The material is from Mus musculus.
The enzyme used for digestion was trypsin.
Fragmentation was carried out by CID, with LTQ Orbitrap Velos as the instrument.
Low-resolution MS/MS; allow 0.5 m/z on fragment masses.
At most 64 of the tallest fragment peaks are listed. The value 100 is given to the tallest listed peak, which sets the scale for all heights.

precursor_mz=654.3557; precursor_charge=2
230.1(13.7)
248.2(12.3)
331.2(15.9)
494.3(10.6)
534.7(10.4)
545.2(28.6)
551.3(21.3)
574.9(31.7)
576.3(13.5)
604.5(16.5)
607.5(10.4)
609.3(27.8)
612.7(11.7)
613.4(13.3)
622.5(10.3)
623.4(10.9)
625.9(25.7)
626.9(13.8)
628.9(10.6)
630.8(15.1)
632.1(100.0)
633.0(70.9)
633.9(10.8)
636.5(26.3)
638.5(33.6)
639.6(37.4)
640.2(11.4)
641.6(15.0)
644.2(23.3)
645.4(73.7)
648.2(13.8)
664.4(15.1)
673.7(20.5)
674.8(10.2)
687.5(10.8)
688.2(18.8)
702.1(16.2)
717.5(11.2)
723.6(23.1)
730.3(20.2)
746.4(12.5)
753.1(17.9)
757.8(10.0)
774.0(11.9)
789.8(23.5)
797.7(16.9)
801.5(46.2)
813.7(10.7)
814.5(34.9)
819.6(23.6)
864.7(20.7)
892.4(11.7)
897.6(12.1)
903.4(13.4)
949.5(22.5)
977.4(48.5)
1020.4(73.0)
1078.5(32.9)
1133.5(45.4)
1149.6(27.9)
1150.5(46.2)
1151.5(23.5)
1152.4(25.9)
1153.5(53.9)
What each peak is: 644.2 = y5; 814.5 = y7 +GI; 977.4 = y8 +Y; 331.2 = b1 +[TMT6plex]-T; 494.3 = b2 +Y; 551.3 = b3 +G; 664.4 = b4 +I; 892.4 = b5 +C[Nethylmaleimide]; 949.5 = b6 +G; 1020.4 = b7 +A; 1133.5 = b8 +I; 645.4 = precursor-H2O 2+
Likeliest peptide: [TMT6plex]-TYGIC[Nethylmaleimide]GAIR
Confidence in the match: confident
Molecular formula: C55[13C]4H95N14[15N]O16S
Monoisotopic mass: 1306.6906 Da
Observed mass: 1306.697 Da